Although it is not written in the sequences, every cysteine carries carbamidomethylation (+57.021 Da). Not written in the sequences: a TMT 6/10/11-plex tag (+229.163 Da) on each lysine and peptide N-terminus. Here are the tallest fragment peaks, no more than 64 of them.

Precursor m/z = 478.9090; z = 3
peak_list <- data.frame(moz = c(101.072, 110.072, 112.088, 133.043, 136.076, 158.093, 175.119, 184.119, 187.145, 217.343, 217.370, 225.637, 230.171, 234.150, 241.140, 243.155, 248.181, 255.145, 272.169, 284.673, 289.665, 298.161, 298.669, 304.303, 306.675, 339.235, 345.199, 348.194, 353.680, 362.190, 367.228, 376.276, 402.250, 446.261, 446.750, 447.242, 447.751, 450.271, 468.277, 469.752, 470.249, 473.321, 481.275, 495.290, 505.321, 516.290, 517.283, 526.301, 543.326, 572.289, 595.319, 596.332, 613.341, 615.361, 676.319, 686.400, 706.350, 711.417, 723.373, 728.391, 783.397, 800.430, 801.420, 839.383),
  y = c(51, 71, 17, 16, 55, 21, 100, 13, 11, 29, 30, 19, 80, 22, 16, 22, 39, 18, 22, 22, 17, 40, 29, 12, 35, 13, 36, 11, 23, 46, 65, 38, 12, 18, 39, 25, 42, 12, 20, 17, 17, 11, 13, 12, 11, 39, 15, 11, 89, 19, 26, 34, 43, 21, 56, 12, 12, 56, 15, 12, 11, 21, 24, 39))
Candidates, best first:
1. HTQYCNNIR (99%)
Error: +1.0 ppm
Explained intensity: 42%
Bond coverage: 7 of 8
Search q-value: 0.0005
Organism: Rattus norvegicus
Termini: one end was not made by the enzyme
Residues whose order the peaks leave open: N7-I8
Identified fragments:
101.072	imm(Q)
110.072	imm(H)
112.088	imm(R-NH3)
133.043	imm(C(cam))
136.076	imm(Y)
158.093	y1-NH3
175.119	y1
184.119	b1 2+
225.637	b2-H2O 2+
230.171	whole tag
289.665	b3-H2O 2+
298.669	b3 2+
339.235	a1
367.228	b1
402.250	y3
450.271	b2-H2O
468.277	b2
516.290	y4
596.332	b3
676.319	y5
839.383	y6

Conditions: The sample was sourced from Rattus norvegicus. Proteolysis was carried out with trypsin. Setup: Q Exactive HF, HCD.